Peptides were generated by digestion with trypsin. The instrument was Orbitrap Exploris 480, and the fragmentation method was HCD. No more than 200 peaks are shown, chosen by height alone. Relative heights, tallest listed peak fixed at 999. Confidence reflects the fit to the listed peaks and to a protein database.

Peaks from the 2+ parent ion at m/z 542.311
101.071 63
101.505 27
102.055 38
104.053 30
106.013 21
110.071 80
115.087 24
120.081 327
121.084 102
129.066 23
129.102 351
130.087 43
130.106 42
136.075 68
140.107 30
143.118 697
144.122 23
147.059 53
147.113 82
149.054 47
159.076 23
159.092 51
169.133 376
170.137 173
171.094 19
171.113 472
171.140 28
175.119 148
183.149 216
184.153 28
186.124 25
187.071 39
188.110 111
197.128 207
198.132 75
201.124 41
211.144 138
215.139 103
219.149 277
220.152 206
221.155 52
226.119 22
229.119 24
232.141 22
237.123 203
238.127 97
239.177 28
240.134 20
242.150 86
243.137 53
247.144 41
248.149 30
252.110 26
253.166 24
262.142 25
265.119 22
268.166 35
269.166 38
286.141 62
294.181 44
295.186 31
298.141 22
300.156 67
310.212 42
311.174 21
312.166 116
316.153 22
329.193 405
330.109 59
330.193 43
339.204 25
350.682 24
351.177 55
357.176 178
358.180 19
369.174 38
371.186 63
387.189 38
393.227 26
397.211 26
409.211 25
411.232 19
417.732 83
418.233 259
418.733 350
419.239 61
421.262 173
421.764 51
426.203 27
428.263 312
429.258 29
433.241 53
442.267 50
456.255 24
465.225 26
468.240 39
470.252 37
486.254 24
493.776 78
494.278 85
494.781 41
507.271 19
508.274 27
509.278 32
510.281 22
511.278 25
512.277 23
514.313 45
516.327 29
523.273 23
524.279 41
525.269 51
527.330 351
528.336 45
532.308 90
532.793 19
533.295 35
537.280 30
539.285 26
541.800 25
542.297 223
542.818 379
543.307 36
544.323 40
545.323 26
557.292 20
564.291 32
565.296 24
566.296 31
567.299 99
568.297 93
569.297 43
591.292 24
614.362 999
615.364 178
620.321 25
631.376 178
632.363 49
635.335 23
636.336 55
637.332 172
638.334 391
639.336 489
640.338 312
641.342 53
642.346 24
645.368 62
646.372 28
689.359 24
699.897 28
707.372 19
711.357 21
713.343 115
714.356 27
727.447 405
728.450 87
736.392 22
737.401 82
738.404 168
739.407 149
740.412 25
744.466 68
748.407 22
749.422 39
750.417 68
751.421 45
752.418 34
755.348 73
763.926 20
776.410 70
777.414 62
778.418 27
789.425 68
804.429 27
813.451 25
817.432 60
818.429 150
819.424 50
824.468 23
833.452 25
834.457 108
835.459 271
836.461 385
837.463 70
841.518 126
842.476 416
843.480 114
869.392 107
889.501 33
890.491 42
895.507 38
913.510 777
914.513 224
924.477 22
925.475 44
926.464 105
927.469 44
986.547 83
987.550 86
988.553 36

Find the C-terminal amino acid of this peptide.
R = arginine.

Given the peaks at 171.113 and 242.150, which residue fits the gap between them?
Between the peaks lies a gap of 71.037, matching alanine (A), for which the residue mass is 71.037.

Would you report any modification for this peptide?
The answer is no.

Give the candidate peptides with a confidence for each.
{"AVADLSVVPGR": "99%"}

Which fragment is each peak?
175.119 -> y1, 232.141 -> y2, 329.193 -> y3, 428.263 -> y4, 527.330 -> y5, 614.362 -> y6, 727.447 -> y7, 842.476 -> y8, 913.510 -> y9, 171.113 -> b2, 242.150 -> b3, 357.176 -> b4, 557.292 -> b6, 312.166 -> y3-NH3, 411.232 -> y4-NH3, 824.468 -> y8-H2O, 895.507 -> y9-H2O, 539.285 -> b6-H2O, 143.118 -> a2, 286.141 -> int. VAD, 298.141 -> int. DLS-H2O, 300.156 -> int. ADL, 316.153 -> int. DLS, 387.189 -> int. ADLS, 144.122 -> a2 M+1, 330.193 -> y3 M+1, 358.180 -> b4 M+1, 528.336 -> y5 M+1, 615.364 -> y6 M+1, 728.450 -> y7 M+1, 843.480 -> y8 M+1, 914.513 -> y9 M+1
Probable second peptide in the scan: VNHNVFKQPIPLMENVKR [z=4] - 351.177 -> b3, 516.327 -> y4, 564.291 -> b5, 645.368 -> y5, 711.357 -> b6, 776.410 -> y6, 986.547 -> y8